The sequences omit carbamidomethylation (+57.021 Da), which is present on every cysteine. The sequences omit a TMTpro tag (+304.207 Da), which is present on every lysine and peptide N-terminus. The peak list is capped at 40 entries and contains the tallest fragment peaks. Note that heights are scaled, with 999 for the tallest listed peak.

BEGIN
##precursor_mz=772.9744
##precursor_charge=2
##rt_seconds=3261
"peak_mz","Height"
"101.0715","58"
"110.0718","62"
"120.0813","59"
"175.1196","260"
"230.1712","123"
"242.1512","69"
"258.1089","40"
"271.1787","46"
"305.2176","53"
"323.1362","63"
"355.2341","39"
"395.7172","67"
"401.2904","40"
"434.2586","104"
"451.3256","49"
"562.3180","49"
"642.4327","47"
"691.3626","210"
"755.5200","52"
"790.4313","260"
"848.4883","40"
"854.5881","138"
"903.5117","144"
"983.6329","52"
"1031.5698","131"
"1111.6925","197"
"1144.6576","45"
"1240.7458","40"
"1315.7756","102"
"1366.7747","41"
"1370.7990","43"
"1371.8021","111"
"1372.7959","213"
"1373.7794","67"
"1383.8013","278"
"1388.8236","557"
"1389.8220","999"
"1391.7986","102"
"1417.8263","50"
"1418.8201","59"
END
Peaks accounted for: 175.1196 = y1 +R | 401.2904 = y3 +LI | 642.4327 = y5 +QL | 755.5200 = y6 +L | 854.5881 = y7 +V | 983.6329 = y8 +E | 1111.6925 = y9 +Q | 434.2586 = b1 +E | 562.3180 = b2 +Q | 691.3626 = b3 +E | 790.4313 = b4 +V | 903.5117 = b5 +L | 1031.5698 = b6 +Q | 1144.6576 = b7 +L | 271.1787 = y2-NH3 | 355.2341 = internal LQL | 101.0715 = immonium Q | 305.2176 = whole tag
Candidate sequences: {"EQEVLQLLIR": 0.99}
PTMs: only the fixed ones
Elemental formula: C63[13C]7H122N16[15N]2O20
Calculated monoisotopic mass: 1543.9258 Da
Bonds covered: 8 of 9
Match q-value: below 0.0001
Organism: Mus musculus
Measured neutral mass: 1543.934 Da
Order not fixed by the main ion series: none

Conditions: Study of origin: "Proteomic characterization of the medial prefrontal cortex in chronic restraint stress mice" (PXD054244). This sample is of Mus musculus origin. Sample details: material: medial prefrontal cortex. Enzyme used for proteolysis: trypsin. Instrument for these spectra: Orbitrap Fusion Lumos.